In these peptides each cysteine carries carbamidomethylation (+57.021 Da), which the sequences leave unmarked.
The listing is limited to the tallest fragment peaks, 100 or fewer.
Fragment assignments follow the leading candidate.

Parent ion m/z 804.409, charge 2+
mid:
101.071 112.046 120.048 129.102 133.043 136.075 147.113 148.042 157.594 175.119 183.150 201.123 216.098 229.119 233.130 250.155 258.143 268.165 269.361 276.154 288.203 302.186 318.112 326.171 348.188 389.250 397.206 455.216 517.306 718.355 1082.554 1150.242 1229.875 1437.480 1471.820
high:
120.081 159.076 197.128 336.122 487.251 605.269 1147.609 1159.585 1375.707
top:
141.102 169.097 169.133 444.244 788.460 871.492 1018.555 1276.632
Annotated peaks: y1 +R 175.119, y2 +L 288.203, y3 +T 389.250, y4 +Q 517.306, y7 +GTI 788.460, y9 +FM[+15.9949] 1082.554, b2 +AP 169.097, b3 +V 268.165, b4 +E 397.206, y8-CH4SO 871.492, y10-CH4SO 1147.609, b3-H2O 250.155, a2 141.102, internal PVE 326.171, internal TIQT 444.244, internal PVEE 455.216, Q immonium 101.071, F immonium 120.081
Proposed peptides: {"APVEEFM[+15.9949]GTIQTLR": 0.99}
Formula: C70H114N18O23S; Calculated monoisotopic mass: 1606.8025 Da; Bond coverage: 9 of 13; Stretches of unproven order: A1-P2, F6-M7, G8-I10

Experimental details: Sample details: organism: Treponema pedis; material: cell pellet. Protease used: trypsin. Data were collected on Q Exactive.